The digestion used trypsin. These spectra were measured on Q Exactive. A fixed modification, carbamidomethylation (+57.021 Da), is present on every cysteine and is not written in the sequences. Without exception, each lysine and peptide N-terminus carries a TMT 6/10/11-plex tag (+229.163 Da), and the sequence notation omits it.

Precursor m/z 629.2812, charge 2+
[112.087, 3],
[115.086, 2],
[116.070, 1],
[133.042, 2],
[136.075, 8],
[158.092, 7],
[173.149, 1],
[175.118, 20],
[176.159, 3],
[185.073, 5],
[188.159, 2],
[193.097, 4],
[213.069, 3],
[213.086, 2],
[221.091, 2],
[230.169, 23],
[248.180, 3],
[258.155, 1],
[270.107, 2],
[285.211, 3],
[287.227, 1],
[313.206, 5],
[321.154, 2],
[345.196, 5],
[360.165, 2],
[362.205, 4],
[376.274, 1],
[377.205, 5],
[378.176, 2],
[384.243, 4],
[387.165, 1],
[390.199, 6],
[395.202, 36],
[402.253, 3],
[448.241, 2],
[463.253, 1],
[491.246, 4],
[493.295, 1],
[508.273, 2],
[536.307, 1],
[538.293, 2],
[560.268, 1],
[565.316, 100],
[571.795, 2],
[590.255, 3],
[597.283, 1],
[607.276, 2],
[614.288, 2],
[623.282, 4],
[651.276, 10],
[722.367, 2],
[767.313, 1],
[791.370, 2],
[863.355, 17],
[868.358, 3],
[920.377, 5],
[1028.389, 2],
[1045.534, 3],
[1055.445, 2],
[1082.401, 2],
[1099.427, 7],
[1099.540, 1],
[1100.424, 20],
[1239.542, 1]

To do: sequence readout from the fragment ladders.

The precursor sits at m/z 629.2812 with charge 2+, so the neutral mass is 1256.548 Da.

The y ions, taken from the C-terminus, build up from water plus a proton (19.018):
y1 175.118: +156.100 = R
y3 395.202: +220.084 = a gap, perhaps G + Y
y5 607.276: +212.074 = a gap, perhaps D + P
y6 767.313: +160.037 = C(+57.02)
y7 868.358: +101.045 = T
MH+ minus the last y ion: 389.20 = C(+57.02) with the terminal +229.16

b series (read from the N-terminus; start 1.007, a proton):
b1 390.199: +389.192 = C(+57.02) with the terminal +229.16
b2 491.246: +101.047 = T
b3 651.276: +160.030 = C(+57.02)
b5 863.355: +212.079 = a gap, perhaps D + P
b6 920.377: +57.022 = G
End of the b ladder to MH+ - H2O: 319.17 = a gap, perhaps R + Y

The complement of y 175.118 lies 163.07 from b 920.377: Y

Sequence with mass gaps: CTC<gap 212.079>GYR.

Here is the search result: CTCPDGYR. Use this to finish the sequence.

212.079 = PD (calculated 212.080)
Peptide mass: 1256.548 Da (calculated).

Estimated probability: 0.99
Peaks accounted for:
  112.087 immonium R-NH3
  133.042 immonium C(cam)
  136.075 immonium Y
  158.092 y1-NH3
  175.118 y1
  230.169 cleaved tag
  270.107 PDG internal
  321.154 y2-NH3
  362.205 a1
  378.176 y3-NH3
  390.199 b1
  395.202 y3
  463.253 a2
  491.246 b2
  590.255 y5-NH3
  607.276 y5
  623.282 a3
  651.276 b3
  767.313 y6
  863.355 b5
  868.358 y7
  920.377 b6